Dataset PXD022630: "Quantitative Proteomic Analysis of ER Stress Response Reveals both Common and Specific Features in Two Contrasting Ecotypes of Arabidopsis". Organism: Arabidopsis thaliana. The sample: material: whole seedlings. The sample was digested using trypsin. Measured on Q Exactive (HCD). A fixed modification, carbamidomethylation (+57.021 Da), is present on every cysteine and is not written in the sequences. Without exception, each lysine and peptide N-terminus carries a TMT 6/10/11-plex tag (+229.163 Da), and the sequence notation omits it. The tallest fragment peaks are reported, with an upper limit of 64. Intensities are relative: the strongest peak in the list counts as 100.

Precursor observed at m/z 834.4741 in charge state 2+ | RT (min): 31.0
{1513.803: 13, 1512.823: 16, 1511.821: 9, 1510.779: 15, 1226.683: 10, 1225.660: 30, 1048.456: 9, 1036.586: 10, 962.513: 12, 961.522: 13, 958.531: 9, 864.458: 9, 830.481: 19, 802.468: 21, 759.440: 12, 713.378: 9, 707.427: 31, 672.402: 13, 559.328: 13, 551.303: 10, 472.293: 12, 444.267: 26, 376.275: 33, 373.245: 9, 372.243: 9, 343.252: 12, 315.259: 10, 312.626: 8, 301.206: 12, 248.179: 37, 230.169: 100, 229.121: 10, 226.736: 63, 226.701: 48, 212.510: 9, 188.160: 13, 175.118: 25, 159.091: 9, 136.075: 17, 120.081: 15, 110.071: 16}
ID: LESISAMPAYK - very strong, 99%
Modifications: only the fixed ones
Error: -2.0 ppm
Intensity explained: 37%
Bond coverage: 7 of 10
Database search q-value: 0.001
Precursor neutral mass: 1666.934 Da
Stretches of unproven order: I4-S5, P8-Y10
Ion assignments:
{1513.803: 13 "unassigned", 1512.823: 16 "unassigned", 1511.821: 9 "unassigned", 1510.779: 15 "unassigned", 1226.683: 10 "unassigned", 1225.660: 30 "unassigned", 1048.456: 9 "unassigned", 1036.586: 10 "unassigned", 962.513: 12 "b7 isotope", 961.522: 13 "b7", 958.531: 9 "unassigned", 864.458: 9 "unassigned", 830.481: 19 "b6", 802.468: 21 "unassigned", 759.440: 12 "b5", 713.378: 9 "unassigned", 707.427: 31 "y4", 672.402: 13 "unassigned", 559.328: 13 "b3", 551.303: 10 "unassigned", 472.293: 12 "b2", 444.267: 26 "unassigned", 376.275: 33 "y1", 373.245: 9 "unassigned", 372.243: 9 "unassigned", 343.252: 12 "b1", 315.259: 10 "a1", 312.626: 8 "unassigned", 301.206: 12 "unassigned", 248.179: 37 "unassigned", 230.169: 100 "cleaved tag", 229.121: 10 "unassigned", 226.736: 63 "unassigned", 226.701: 48 "unassigned", 212.510: 9 "unassigned", 188.160: 13 "unassigned", 175.118: 25 "unassigned", 159.091: 9 "unassigned", 136.075: 17 "imm(Y)", 120.081: 15 "unassigned", 110.071: 16 "unassigned"}